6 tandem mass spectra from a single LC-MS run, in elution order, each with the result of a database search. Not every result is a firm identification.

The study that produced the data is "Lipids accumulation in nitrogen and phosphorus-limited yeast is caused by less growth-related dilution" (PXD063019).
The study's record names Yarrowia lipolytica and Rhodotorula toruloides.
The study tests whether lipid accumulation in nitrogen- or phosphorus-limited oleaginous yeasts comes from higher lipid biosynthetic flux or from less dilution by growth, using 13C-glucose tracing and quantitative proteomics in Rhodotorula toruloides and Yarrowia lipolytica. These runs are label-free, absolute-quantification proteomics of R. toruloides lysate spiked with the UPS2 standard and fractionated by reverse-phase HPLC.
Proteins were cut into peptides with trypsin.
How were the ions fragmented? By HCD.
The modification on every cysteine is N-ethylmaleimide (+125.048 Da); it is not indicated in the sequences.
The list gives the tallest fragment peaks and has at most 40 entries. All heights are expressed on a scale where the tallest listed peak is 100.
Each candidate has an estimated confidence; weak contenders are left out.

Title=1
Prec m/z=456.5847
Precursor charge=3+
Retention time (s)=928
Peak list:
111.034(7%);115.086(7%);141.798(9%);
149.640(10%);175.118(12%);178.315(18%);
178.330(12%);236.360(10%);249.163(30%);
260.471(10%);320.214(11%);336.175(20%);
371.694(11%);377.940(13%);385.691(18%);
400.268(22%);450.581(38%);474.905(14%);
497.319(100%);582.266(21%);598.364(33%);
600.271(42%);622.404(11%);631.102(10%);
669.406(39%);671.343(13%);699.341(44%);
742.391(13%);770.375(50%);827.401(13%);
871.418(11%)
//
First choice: SDRPGSVATPPRK
Assignment confidence: 90%
Elemental formula: C57H98N20O19
Mass error: +0.4 ppm
Bonds covered: 5 of 12
Stretches of unproven order: S1-S6, P11-K13
Peak labels: y(4) (497.319), b(8) (770.375), b(7) (699.341), b(6) (600.271), y(6) (669.406), p-H2O 3+ (450.581), y(5) (598.364), y(4) 2+ (249.163), y(3) (400.268), b(6)-H2O (582.266), b(8) 2+ (385.691), a(7) (671.343), b(9) (871.418)

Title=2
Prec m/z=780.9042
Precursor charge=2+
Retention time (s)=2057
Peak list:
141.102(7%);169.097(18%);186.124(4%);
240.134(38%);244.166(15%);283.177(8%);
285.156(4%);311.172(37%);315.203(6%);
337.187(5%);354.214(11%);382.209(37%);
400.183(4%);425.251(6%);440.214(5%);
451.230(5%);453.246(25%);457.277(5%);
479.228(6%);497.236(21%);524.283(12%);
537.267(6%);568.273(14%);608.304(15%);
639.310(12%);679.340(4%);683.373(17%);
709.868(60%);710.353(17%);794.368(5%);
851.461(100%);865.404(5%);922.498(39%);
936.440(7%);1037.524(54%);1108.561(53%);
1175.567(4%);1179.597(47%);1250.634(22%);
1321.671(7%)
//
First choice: AAPAAAADAPAPEAAAPK
Assignment confidence: 99%
Elemental formula: C68H109N19O23
Mass error: -0.3 ppm
Bonds covered: 13 of 17
Stretches of unproven order: P10-A11, P12-E13, P17-K18
Peak labels: y(9) (851.461), y(16) 2+ (709.868), y(11) (1037.524), y(12) (1108.561), y(13) (1179.597), y(10) (922.498), b(3) (240.134), b(5) (382.209), b(4) (311.172), b(6) (453.246), y(14) (1250.634), int PAAAAD (497.236), int AP (169.097), y(7) (683.373), b(9) (710.353), y(2) (244.166), b(8) (639.310), b(7) (524.283), a(5) (354.214), a(4) (283.177), int AP-CO (141.102), y(15) (1321.671), a(6) (425.251), y(3) (315.203), int PAPEAA (537.267), int PEAAA (440.214), y(5) (457.277), int APAP (337.187), b(14) (1175.567), int AAAA (285.156)

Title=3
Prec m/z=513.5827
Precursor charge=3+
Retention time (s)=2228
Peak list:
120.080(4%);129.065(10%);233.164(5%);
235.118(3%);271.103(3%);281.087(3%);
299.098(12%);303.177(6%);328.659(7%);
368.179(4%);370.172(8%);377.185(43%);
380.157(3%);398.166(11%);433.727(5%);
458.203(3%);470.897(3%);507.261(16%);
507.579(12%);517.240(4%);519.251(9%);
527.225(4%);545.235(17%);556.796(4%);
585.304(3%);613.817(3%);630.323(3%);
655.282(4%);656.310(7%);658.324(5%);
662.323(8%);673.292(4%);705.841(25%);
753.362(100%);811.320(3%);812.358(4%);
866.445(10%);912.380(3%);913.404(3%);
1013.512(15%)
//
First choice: GASD[-18.0106]GGVFIPHSEQR
Assignment confidence: 85%
Elemental formula: C66H99N21O22
Mass error: -0.7 ppm
Bonds covered: 11 of 14
Stretches of unproven order: G1-A2, S12-E13, Q14-R15
Peak labels: y(6) (753.362), y(6) 2+ (377.185), y(13) 2+ (705.841), y(8) 2+ (507.261), y(8) (1013.512), p-H2O 3+ (507.579), int SD[-18.0106]GG (299.098), b(2) (129.065), y(7) (866.445), y(4) (519.251), y(12) 2+ (662.323), y(5) (656.310), y(5) 2+ (328.659), y(2) (303.177), y(7) 2+ (433.727), y(9) 2+ (556.796), b(8) (673.292), y(6)-H2O 2+ (368.179), imm(F) (120.080), b(8)-H2O (655.282), y(13) 3+ (470.897), int PH (235.118), y(11) 2+ (613.817), y(10) 2+ (585.304)

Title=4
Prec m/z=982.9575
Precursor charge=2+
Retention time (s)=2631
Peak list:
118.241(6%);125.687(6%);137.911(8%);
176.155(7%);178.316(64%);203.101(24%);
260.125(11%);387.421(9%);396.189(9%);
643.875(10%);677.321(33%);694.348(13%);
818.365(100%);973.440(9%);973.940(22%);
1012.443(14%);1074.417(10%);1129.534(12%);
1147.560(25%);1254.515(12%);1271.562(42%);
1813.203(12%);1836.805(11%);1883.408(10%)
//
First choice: GPSPQNIPNGGGAPPSNYGPS
Assignment confidence: 60%
Peak labels: y(8) (818.365), y(14) (1271.562), b(7)-NH3 (677.321), b(13) (1147.560), y(2) (203.101), p-H2O 2+ (973.940), b(7) (694.348), b(13)-H2O (1129.534), y(14)-NH3 (1254.515), y(3) (260.125), int PPSN (396.189)

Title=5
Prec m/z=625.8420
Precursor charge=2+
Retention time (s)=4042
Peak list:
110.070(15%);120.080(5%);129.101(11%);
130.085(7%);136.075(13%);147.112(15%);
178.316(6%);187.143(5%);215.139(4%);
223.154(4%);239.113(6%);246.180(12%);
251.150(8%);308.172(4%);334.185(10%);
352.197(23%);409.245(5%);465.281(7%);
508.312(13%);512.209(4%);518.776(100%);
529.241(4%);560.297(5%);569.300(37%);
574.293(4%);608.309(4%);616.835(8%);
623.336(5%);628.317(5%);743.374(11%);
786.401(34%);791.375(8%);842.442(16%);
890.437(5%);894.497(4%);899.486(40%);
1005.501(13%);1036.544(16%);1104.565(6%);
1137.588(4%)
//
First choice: ITHLYDVYVK
Assignment confidence: 99%
Elemental formula: C60H91N13O16
Mass error: -1.0 ppm
Bonds covered: 9 of 9
Stretches of unproven order: none
Peak labels: y(8) 2+ (518.776), y(7) (899.486), y(9) 2+ (569.300), y(6) (786.401), b(3) (352.197), y(8) (1036.544), b(7) (842.442), imm(H) (110.070), y(1) (147.112), b(8) (1005.501), imm(Y) (136.075), y(4) (508.312), y(2) (246.180), y(1)-H2O (129.101), b(6) (743.374), b(3)-H2O (334.185), int HL (251.150), p-H2O 2+ (616.835), b(4) (465.281), y(1)-NH3 (130.085), int TH (239.113), b(9) (1104.565), a(2) (187.143), y(5) (623.336), y(9)-H2O 2+ (560.297), y(3) (409.245), int HLYD (529.241), int HL-CO (223.154), y(9) (1137.588), b(2) (215.139)

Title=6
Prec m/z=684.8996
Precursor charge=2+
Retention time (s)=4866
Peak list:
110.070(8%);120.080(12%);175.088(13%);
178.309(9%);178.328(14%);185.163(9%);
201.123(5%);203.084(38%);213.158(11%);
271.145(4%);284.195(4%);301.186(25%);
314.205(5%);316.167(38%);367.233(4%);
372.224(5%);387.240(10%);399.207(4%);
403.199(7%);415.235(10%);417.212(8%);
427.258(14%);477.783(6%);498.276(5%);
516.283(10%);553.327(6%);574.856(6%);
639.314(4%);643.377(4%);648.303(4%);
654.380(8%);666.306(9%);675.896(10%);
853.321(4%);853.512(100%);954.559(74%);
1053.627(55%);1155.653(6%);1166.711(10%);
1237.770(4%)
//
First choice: MAIVTPLSALAPGK
Assignment confidence: 99%
Elemental formula: C62H109N15O17S
Mass error: -0.0 ppm
Bonds covered: 7 of 13
Stretches of unproven order: M1-A2, P6-L7, S8-L10, P12-K14
Peak labels: y(9) (853.512), y(10) (954.559), y(11) (1053.627), b(3) (316.167), b(2) (203.084), y(3) (301.186), y(9) 2+ (427.258), a(2) (175.088), int IV (213.158), a(4) (387.240), b(4) (415.235), b(5) (516.283), y(12) (1166.711), p-H2O 2+ (675.896), int IV-CO (185.163), y(10) 2+ (477.783), y(12)-H2O 2+ (574.856), int IVT (314.205), b(5)-H2O (498.276), y(4) (372.224), int VT (201.123), y(7) (643.377), int AIV (284.195)